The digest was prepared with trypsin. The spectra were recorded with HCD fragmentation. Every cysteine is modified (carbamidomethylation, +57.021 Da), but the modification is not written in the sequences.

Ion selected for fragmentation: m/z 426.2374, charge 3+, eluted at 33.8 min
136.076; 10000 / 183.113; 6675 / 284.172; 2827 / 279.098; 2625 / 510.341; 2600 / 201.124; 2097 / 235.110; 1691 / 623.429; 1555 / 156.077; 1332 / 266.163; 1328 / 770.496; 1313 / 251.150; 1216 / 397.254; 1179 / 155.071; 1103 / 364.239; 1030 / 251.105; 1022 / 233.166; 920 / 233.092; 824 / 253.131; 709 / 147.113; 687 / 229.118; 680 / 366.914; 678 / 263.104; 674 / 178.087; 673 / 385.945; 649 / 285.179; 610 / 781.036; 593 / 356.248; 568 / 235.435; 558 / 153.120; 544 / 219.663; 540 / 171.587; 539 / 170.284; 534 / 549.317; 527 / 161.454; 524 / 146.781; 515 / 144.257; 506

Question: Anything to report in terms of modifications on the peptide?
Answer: No, none.

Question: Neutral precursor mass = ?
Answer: 1275.690 Da, the result of (m/z minus 1.00728) times 3.

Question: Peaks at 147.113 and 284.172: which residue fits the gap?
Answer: Here the gap is 137.059, a match for histidine (H) with its residue mass of 137.059.

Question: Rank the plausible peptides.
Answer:
1) EVYDFILLHK [very strong]

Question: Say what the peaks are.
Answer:
imm Y: 136.076
y_1: 147.113
a_2: 201.124
b_2: 229.118
internal DF-CO: 235.110
internal YD-CO: 251.105
internal LH: 251.150
internal DF: 263.104
y_2-H2O: 266.163
internal YD: 279.098
y_2: 284.172
y_3: 397.254
y_4: 510.341
y_5: 623.429
y_6: 770.496

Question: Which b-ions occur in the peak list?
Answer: b2.